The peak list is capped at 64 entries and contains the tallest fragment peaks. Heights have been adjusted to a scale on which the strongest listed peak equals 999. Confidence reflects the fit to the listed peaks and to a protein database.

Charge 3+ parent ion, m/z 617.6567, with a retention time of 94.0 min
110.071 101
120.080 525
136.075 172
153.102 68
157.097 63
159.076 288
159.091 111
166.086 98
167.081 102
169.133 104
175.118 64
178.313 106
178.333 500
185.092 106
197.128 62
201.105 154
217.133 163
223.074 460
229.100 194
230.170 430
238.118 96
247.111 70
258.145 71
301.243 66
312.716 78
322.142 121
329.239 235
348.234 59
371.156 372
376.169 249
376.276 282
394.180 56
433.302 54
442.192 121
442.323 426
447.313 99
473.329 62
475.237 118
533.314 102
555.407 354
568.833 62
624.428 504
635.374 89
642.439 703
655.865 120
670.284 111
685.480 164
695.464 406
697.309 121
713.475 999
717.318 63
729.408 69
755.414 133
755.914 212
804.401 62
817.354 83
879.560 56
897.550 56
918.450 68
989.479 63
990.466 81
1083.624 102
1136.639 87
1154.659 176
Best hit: [+229.1629]-VIISAPSADAPMFVM[+15.9949]G, 0.99
Mods: a TMT 6/10/11-plex tag on the N-terminus and oxidation on M15
Theoretical neutral mass: 1849.9521 Da
Precursor error: -2.1 ppm
Bonds covered: 9 of 15
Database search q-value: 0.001
Source protein: Glyceraldehyde-3-phosphate dehydrogenase (GAPDH, P04406)
Location: 119-134
Taxon: Homo sapiens
Cleavage: one end was not made by the enzyme
Annotation:
110.071 101 ?
120.080 525 immonium F
136.075 172 ?
153.102 68 ?
157.097 63 internal PS-CO
159.076 288 y2-CH4SO
159.091 111 ?
166.086 98 ?
167.081 102 internal PS-H2O
169.133 104 ?
175.118 64 ?
178.313 106 ?
178.333 500 ?
185.092 106 internal PS
197.128 62 ?
201.105 154 internal PM-CO
217.133 163 ?
223.074 460 y2
229.100 194 internal PM
230.170 430 intact tag
238.118 96 ?
247.111 70 internal VM[+15.9949]
258.145 71 y3-CH4SO
301.243 66 a1
312.716 78 ?
322.142 121 y3
329.239 235 b1
348.234 59 ?
371.156 372 internal PSAD
376.169 249 internal PMF
376.276 282 ?
394.180 56 internal FVM[+15.9949]
433.302 54 ?
442.192 121 internal PSADA
442.323 426 b2
447.313 99 ?
473.329 62 ?
475.237 118 internal PMFV
533.314 102 ?
555.407 354 b3
568.833 62 ?
624.428 504 b4-H2O
635.374 89 ?
642.439 703 b4
655.865 120 ?
670.284 111 ?
685.480 164 a5
695.464 406 b5-H2O
697.309 121 y6
713.475 999 b5
717.318 63 ?
729.408 69 ?
755.414 133 ?
755.914 212 ?
804.401 62 ?
817.354 83 ?
879.560 56 ?
897.550 56 ?
918.450 68 ?
989.479 63 ?
990.466 81 ?
1083.624 102 b9
1136.639 87 ?
1154.659 176 b10

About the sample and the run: Taxonomy: Homo sapiens. The sample: material: cultured cells. Digestion enzyme: trypsin. Measured on Orbitrap Fusion Lumos (HCD).